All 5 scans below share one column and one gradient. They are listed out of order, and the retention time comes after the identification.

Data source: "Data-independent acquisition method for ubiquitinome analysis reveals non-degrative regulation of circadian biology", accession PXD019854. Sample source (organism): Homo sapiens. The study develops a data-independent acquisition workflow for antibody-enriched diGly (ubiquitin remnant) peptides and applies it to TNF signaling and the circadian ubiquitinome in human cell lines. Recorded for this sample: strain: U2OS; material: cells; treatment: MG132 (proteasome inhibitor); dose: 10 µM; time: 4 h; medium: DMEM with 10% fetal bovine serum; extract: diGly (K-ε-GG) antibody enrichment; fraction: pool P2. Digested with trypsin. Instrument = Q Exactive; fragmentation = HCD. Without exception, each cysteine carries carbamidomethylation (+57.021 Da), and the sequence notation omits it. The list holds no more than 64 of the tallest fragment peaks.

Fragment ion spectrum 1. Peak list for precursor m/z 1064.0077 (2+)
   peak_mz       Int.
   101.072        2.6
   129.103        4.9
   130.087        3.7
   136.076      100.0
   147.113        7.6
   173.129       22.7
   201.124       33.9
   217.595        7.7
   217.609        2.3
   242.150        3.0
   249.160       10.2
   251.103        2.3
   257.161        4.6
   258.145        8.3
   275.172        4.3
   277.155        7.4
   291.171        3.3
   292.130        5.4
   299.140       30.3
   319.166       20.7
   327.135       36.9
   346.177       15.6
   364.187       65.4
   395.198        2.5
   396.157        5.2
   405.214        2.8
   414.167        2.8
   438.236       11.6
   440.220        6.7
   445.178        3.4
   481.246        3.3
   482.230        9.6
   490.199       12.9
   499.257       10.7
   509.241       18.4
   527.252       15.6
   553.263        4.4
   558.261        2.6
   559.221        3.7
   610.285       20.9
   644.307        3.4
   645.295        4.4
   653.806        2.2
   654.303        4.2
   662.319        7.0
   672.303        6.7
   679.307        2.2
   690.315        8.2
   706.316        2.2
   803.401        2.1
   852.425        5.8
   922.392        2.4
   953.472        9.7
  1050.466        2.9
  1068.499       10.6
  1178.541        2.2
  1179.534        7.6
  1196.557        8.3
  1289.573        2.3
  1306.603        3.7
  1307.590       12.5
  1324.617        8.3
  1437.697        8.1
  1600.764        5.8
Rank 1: SLYYYIQQDTK[+114.0429]GDYQK
How sure: 0.99
Matched peaks:
147.113  y1
275.172  y2
438.236  y3
553.263  y4
610.285  y5
852.425  y6
953.472  y7
1068.499  y8
1196.557  y9
1324.617  y10
1437.697  y11
1600.764  y12
201.124  b2
364.187  b3
527.252  b4
690.315  b5
803.401  b6
129.103  y1-H2O
130.087  y1-NH3
257.161  y2-H2O
258.145  y2-NH3
1178.541  y9-H2O
1179.534  y9-NH3
1306.603  y10-H2O
1307.590  y10-NH3
653.806  y10-H2O++
654.303  y10-NH3++
346.177  b3-H2O
509.241  b4-H2O
672.303  b5-H2O
173.129  a2
499.257  a4
662.319  a5
242.150  IQ internal
249.160  LY-CO internal
277.155  LY internal
292.130  YQ internal
299.140  YY-CO internal
327.135  YY internal
405.214  YIQ internal
440.220  LYY internal
490.199  YYY internal
101.072  Imm-Q
136.076  Imm-Y
RT: 60.7 min

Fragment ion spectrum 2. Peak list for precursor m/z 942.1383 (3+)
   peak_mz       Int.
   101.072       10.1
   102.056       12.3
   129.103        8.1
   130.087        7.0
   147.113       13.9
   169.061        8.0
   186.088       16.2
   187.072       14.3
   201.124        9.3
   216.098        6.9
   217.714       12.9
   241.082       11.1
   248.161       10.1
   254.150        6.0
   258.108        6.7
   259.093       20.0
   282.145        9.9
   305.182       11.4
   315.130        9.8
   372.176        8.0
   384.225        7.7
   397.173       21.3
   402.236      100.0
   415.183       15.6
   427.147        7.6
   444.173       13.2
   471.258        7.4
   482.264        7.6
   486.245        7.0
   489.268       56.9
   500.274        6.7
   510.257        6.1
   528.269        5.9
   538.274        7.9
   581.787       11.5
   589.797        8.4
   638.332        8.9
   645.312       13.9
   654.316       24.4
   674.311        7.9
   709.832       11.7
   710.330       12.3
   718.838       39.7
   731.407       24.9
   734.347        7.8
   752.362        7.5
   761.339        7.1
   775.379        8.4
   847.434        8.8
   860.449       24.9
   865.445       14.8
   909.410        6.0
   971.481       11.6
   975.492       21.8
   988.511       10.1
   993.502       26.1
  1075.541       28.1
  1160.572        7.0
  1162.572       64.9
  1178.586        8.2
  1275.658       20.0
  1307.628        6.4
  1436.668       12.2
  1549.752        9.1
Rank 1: EGLDISHLQGQEELLSSQEK[+114.0429]SPGTK
How sure: 0.99
Matched peaks:
147.113  y1
248.161  y2
305.182  y3
402.236  y4
489.268  y5
731.407  y6
860.449  y7
988.511  y8
1075.541  y9
538.274  y9++
1162.572  y10
581.787  y10++
1275.658  y11
638.332  y11++
187.072  b2
415.183  b4
528.269  b5
752.362  b7
865.445  b8
993.502  b9
1178.586  b11
589.797  b11++
1307.628  b12
654.316  b12++
1436.668  b13
718.838  b13++
1549.752  b14
775.379  b14++
129.103  y1-H2O
130.087  y1-NH3
384.225  y4-H2O
471.258  y5-H2O
971.481  y8-NH3
486.245  y8-NH3++
169.061  b2-H2O
282.145  b3-H2O
397.173  b4-H2O
510.257  b5-H2O
734.347  b7-H2O
847.434  b8-H2O
975.492  b9-H2O
1160.572  b11-H2O
645.312  b12-H2O++
709.832  b13-H2O++
710.330  b13-NH3++
102.056  a1
500.274  a5
186.088  QG internal
201.124  IS internal
216.098  SQ internal
241.082  EE-H2O internal
258.108  QE internal
259.093  EE internal
315.130  GQE internal
372.176  EEL internal
444.173  GQEE internal
101.072  Imm-Q
RT: 69.4 min

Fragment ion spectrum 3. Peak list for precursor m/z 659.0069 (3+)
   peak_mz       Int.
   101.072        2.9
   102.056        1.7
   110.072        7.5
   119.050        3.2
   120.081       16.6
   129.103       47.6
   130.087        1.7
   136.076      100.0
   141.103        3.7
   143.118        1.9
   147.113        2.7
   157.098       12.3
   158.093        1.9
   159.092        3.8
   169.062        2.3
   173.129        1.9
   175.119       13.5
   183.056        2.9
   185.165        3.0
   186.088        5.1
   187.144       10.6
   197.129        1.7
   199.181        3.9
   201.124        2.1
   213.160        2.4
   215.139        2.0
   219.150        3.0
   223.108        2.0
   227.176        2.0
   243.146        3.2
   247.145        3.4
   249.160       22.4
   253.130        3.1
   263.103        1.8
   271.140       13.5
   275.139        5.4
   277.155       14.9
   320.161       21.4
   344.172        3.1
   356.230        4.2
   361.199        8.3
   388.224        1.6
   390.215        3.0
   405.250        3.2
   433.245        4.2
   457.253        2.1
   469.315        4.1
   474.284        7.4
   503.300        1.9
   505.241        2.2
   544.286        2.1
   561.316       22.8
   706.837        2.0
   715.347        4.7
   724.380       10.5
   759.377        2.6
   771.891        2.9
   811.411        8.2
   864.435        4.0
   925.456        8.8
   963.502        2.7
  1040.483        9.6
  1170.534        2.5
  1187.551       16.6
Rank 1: GVYLLK[+114.0429]FDNSYSLWR
How sure: 0.99
Matched peaks:
175.119  y1
361.199  y2
474.284  y3
561.316  y4
724.380  y5
811.411  y6
925.456  y7
1040.483  y8
1187.551  y9
715.347  y10++
771.891  y11++
157.098  b2
320.161  b3
433.245  b4
158.093  y1-NH3
344.172  y2-NH3
457.253  y3-NH3
544.286  y4-NH3
1170.534  y9-NH3
706.837  y10-NH3++
129.103  a2
405.250  a4
173.129  SL-CO internal
199.181  LL-CO internal
201.124  SL internal
227.176  LL internal
249.160  YL-CO internal
263.103  FD internal
277.155  YL internal
356.230  LK[+114.0429] internal
390.215  K[+114.0429]F internal
469.315  LLK[+114.0429] internal
503.300  LK[+114.0429]F internal
505.241  K[+114.0429]FD internal
120.081  Imm-F
136.076  Imm-Y
159.092  Imm-W
RT: 85.7 min

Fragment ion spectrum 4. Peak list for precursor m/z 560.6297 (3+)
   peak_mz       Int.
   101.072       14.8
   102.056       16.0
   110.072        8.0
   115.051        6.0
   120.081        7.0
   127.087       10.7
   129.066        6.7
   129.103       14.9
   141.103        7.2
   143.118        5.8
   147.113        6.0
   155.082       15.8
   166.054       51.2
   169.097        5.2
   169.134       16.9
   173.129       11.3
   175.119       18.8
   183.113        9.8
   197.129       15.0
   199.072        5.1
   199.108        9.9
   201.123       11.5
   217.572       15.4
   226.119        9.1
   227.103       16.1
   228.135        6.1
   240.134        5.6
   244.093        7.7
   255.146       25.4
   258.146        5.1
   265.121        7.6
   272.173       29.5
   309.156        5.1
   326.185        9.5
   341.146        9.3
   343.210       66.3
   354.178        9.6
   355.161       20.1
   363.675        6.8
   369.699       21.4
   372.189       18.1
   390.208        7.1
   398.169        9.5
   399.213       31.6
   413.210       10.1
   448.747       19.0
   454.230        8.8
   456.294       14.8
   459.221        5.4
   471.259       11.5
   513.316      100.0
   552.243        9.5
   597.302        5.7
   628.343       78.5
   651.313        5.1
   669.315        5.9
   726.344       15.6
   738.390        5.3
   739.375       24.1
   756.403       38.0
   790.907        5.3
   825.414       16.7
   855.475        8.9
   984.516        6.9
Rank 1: VPEQK[+114.0429]EVQDGIAPR
How sure: 0.99
Matched peaks:
175.119  y1
272.173  y2
343.210  y3
456.294  y4
513.316  y5
628.343  y6
756.403  y7
855.475  y8
984.516  y9
790.907  y13++
197.129  b2
454.230  b4
825.414  b6
413.210  b6++
255.146  y2-NH3
326.185  y3-NH3
738.390  y7-H2O
739.375  y7-NH3
369.699  y7-H2O++
169.134  a2
141.103  AP-CO internal
169.097  AP internal
199.108  PE-CO internal
227.103  PE internal
228.135  VQ internal
244.093  QD internal
354.178  K[+114.0429]E-H2O internal
355.161  PEQ internal
372.189  K[+114.0429]E internal
471.259  K[+114.0429]EV internal
597.302  PEQK[+114.0429] internal
726.344  PEQK[+114.0429]E internal
101.072  Imm-Q
102.056  Imm-E
RT: 35.0 min

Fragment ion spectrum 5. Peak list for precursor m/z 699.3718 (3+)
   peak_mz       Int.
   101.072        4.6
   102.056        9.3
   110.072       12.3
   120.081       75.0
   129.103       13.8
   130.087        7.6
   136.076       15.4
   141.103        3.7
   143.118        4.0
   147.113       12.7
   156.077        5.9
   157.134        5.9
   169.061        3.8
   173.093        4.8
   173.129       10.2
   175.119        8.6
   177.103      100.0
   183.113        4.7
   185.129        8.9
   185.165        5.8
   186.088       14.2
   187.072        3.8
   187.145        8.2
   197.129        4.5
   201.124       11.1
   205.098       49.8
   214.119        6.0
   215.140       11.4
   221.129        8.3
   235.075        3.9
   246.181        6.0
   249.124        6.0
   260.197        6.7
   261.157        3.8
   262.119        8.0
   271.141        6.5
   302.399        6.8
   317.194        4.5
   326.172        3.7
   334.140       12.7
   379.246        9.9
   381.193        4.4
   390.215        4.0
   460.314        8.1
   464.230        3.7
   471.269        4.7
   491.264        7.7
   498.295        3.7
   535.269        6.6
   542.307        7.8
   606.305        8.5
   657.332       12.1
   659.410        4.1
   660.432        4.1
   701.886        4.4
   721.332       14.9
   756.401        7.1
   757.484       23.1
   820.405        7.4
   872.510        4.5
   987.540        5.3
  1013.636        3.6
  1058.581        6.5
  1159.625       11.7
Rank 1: GFELTFK[+114.0429]TADDPSLSLIK
How sure: 0.99
Matched peaks:
147.113  y1
260.197  y2
187.145  y3++
460.314  y4
660.432  y6
757.484  y7
379.246  y7++
872.510  y8
987.540  y9
1058.581  y10
1159.625  y11
205.098  b2
334.140  b3
129.103  y1-H2O
130.087  y1-NH3
177.103  a2
173.093  TA internal
173.129  SL-CO internal
183.113  SL-H2O internal
187.072  AD internal
197.129  LT-H2O internal
201.124  SL internal
215.140  LT internal
221.129  TF-CO internal
249.124  TF internal
390.215  FK[+114.0429] internal
491.264  TFK[+114.0429] internal
498.295  PSLSL internal
102.056  Imm-E
120.081  Imm-F
RT: 84.7 min